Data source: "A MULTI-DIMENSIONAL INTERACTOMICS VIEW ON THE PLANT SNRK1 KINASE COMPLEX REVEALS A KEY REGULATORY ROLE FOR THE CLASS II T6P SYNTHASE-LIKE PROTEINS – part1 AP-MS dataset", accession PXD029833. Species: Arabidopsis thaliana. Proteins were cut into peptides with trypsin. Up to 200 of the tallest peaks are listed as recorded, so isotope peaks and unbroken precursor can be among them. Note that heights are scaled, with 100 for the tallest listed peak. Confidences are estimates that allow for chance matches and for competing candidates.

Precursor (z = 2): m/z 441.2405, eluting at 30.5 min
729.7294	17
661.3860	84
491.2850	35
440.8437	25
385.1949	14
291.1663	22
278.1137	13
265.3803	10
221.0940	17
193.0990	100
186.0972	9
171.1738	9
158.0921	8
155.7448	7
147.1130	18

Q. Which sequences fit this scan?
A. GYGLSISGK
Estimated probability: 0.99

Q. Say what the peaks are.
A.
  147.1130 y1
  193.0990 a2
  221.0940 b2
  278.1137 b3
  291.1663 y3
  491.2850 y5
  661.3860 y7

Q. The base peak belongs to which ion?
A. m/z 193.0990 represents a2, namely the first 2 residues (GY), charge 1+, minus CO.

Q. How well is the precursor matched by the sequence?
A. The calculated m/z is 441.2400, so the error is +1.2 ppm.

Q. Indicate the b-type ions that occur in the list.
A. b2 and b3.

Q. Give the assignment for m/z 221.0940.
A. It is b2 at m/z 221.0940: the first 2 residues (GY), charge 1+.